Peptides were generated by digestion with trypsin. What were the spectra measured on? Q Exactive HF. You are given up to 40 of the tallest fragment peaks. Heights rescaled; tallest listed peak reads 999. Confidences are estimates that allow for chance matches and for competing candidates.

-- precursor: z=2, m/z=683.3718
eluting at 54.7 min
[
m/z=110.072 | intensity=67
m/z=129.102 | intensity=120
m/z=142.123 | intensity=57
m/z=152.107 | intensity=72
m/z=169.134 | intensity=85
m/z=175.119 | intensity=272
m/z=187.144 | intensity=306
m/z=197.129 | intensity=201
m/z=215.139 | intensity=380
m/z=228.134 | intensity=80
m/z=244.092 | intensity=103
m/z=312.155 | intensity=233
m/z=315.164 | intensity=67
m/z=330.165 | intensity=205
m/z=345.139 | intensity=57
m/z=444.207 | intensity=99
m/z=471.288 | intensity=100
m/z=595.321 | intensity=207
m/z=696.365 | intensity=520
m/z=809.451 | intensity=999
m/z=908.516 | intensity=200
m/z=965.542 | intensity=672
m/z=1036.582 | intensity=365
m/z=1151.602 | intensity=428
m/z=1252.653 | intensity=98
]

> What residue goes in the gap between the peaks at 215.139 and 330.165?
The step is 115.026; aspartate (D) has residue mass 115.027 and matches it.

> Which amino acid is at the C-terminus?
Arginine (R)

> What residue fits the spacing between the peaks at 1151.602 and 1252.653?
Delta = 101.051; match: threonine (T) (residue mass 101.048).

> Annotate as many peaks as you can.
y1 +R at 175.119; y5 at 595.321; y6 +T at 696.365; y7 +I at 809.451; y8 +V at 908.516; y9 +G at 965.542; y10 +A at 1036.582; y11 +D at 1151.602; y12 +T at 1252.653; b2 +LT at 215.139; b3 +D at 330.165; b2-H2O at 197.129; b3-H2O at 312.155; a2 at 187.144; AGV internal at 228.134; DAG internal at 244.092; TDAG internal at 345.139

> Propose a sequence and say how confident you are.
#1 LTDAGVITGYTVR: 99%

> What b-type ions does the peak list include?
b2 and b3.